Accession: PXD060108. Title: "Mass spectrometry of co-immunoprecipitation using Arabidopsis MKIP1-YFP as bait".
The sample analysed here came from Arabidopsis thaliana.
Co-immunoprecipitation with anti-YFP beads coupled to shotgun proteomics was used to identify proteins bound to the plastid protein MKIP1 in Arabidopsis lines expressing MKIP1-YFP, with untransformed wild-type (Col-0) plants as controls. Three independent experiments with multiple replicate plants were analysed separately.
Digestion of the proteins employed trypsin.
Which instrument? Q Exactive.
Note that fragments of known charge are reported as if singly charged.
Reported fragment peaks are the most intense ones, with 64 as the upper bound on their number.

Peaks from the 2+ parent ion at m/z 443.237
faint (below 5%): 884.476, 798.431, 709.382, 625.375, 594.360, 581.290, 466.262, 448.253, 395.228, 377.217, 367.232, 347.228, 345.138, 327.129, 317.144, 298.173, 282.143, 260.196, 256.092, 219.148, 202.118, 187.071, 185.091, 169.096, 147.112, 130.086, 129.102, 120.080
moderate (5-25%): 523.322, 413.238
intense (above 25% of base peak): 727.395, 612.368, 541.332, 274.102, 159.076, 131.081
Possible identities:
  SADAPPSLK 99%
Chemical formula: C38H64N10O14 | Theoretical neutral mass: 884.4603 Da | Bonds covered: 7 of 8 | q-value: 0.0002
Peak labels:
- y5, 541.332
- y7, 727.395
- a2, 131.081
- b2, 159.076
- y6, 612.368
- b3, 274.102
- y5-H2O, 523.322
- y7-H2O, 709.382
- internal-PPSL, 395.228
- internal-AD, 187.071
- internal-PPS, 282.143
- y1-H2O, 129.102
- y3, 347.228
- y2, 260.196
- y1, 147.112
- b4, 345.138
- internal-AP, 169.096
- b3-H2O, 256.092
- a4, 317.144
- y6-NH3++, 298.173
- y8, 798.431
- internal-PS, 185.091
- y1-NH3, 130.086
- b4-H2O, 327.129
- y6-H2O, 594.360